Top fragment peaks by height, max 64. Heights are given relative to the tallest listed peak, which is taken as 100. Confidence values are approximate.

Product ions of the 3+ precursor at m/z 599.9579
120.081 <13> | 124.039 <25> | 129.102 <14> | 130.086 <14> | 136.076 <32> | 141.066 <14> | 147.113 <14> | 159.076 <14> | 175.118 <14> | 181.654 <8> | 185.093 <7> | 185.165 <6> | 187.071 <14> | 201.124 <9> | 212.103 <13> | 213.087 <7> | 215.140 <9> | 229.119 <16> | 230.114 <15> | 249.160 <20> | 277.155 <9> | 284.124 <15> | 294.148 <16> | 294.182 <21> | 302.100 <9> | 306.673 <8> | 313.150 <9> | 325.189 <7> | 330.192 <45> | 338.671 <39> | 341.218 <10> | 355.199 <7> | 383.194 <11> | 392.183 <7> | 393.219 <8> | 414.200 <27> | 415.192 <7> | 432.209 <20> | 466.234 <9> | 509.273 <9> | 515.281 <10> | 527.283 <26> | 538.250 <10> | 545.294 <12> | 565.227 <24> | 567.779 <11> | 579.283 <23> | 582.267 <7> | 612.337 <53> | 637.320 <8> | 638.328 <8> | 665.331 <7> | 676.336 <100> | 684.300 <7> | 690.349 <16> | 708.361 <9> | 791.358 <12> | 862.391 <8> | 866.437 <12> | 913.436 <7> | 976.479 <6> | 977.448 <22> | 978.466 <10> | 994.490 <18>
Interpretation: TTQTIYIDADPGEVM[Oxidation]K
P(correct): 0.98
Modifications: oxidation on M15; Error: +0.9 ppm; Explained intensity: 52%; Cleavages seen: 10 of 15; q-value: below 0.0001; Protein match: Conserved protein TB16.3 (TB16.3, O53519); Position in protein: 5-20; Taxon: Mycobacterium tuberculosis; Measured neutral mass: 1796.852 Da
Ion assignments:
ion	m/z
y1-H2O	129.102
y1-NH3	130.086
immonium Y	136.076
y1	147.113
b2-H2O	185.093
int ADP	284.124
y2	294.148
int DAD	302.100
y6-CH4SO 2+	306.673
b3-H2O	313.150
y6 2+	338.671
int PGEV	383.194
int YID	392.183
y3	393.219
b4-H2O	414.200
b4	432.209
y5-CH4SO	515.281
b5-H2O	527.283
b5	545.294
y5	579.283
y6-CH4SO	612.337
y6	676.336
b6-H2O	690.349
b6	708.361
y7	791.358
y8	862.391

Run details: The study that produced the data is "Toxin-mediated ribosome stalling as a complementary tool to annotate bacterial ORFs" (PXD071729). This one is from Mycobacterium tuberculosis H37Rv. Cleaved with trypsin. Instrument | Orbitrap Eclipse.